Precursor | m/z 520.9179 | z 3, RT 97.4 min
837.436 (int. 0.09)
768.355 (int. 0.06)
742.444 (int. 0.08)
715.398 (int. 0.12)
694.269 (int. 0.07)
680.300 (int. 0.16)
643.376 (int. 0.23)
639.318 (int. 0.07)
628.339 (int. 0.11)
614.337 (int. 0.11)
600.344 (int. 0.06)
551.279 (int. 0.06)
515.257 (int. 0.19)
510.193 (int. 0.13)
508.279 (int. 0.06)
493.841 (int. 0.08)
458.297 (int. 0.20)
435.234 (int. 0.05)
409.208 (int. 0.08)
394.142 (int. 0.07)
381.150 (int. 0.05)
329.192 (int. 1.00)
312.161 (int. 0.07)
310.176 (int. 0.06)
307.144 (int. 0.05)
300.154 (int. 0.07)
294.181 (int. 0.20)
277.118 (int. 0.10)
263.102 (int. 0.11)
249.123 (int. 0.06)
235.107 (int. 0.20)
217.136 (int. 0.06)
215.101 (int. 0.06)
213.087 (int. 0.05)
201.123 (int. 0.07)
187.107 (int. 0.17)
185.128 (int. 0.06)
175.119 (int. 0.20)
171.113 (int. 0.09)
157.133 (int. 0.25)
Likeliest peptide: HQDEIGLEMVDFK
How sure: 99%
Mods: none | Elemental formula: C68H105N17O23S | Mass error: +1.8 ppm | Matched intensity: 16% | Bond coverage: 8 of 12 | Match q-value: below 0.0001 | Observed mass: 1559.732 Da | Order not shown by the fragments: H1-D3, I5-G6, F12-K13
Fragment matches: y2 at 294.181, b3 at 381.150, y3 at 409.208, y4 at 508.279, b4 at 510.193, y5 at 639.318, b6 at 680.300, y6 at 768.355
Likely also present: DFMLENAVGQPTIK/3 at m/z 521.60, with b2 at 263.102, b3 at 394.142, y4 at 458.297, y6 at 643.376, y7 at 742.444

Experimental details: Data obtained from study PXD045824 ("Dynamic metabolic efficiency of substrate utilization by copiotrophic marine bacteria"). Species listed for the study: Alteromonas macleodii and Ruegeria pomeroyi DSS-3. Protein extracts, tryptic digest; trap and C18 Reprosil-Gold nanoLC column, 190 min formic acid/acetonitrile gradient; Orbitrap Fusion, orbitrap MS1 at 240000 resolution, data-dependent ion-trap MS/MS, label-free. Conditions of this sample: strain: DSS-3; material: cells; medium: acetate. enzyme=trypsin. Measurements were performed with Orbitrap Fusion as the instrument.